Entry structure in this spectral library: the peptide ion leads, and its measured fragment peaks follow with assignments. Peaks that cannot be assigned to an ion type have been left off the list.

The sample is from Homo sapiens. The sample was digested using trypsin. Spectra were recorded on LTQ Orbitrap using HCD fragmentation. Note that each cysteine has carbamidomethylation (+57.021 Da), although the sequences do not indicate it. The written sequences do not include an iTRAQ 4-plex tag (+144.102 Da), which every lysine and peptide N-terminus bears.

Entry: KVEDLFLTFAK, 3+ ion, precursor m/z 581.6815
(120.081, 28%) <imm(F)> / (145.108, 8%) <cleaved tag> / (209.156, 4%) <b1++> / (258.692, 3%) <b2++> / (291.215, 31%) <y1+> / (323.213, 18%) <b3++>
(362.253, 43%) <y2+> / (371.721, 4%) <b4-H2O++> / (380.727, 100%) <b4++> / (437.269, 19%) <b5++> / (509.321, 32%) <y3+> / (510.803, 4%) <b6++>
(610.369, 34%) <y4+> / (645.421, 2%) <b3+> / (723.454, 9%) <y5+> / (760.447, 12%) <b4+> / (873.532, 6%) <b5+>
How sure: confident, 99%

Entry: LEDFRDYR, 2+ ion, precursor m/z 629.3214
(112.086, 3%) <imm(R-NH3)> / (120.081, 5%) <imm(F)> / (136.075, 10%) <imm(Y)> / (145.108, 5%) <cleaved tag> / (157.108, 5%) <y1-H2O+> / (158.092, 6%) <y1-NH3+>
(175.119, 18%) <y1+> / (304.176, 3%) <internal FR> / (320.171, 4%) <y2-H2O+> / (321.156, 15%) <y2-NH3+> / (338.182, 100%) <y2+> / (378.691, 3%) <y5++>
(419.203, 14%) <internal DFR> / (453.208, 3%) <y3+> / (460.735, 4%) <b6++> / (502.265, 19%) <b3+> / (620.317, 3%) <precursor-H2O++> / (620.808, 6%) <precursor-NH3++>
(756.377, 4%) <y5+> / (920.458, 15%) <b6+>
How sure: probable, 90%

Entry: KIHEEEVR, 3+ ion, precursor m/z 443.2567
(145.109, 30%) <cleaved tag> / (158.092, 24%) <y1-NH3+> / (175.119, 63%) <y1+> / (209.157, 12%) <b1++> / (257.161, 16%) <y2-NH3+> / (274.188, 100%) <y2+>
(334.228, 41%) <b3++> / (398.750, 35%) <b4++> / (399.691, 11%) <y6++> / (403.230, 14%) <y3+> / (417.308, 32%) <b1+> / (437.254, 20%) <precursor-H2O+++>
(463.271, 58%) <b5++> / (502.396, 16%) <a2+> / (527.793, 58%) <b6++> / (530.390, 12%) <b2+> / (532.273, 47%) <y4+> / (643.305, 17%) <y5-H2O+>
(661.316, 77%) <y5+> / (798.373, 12%) <y6+>
How sure: confident, 99%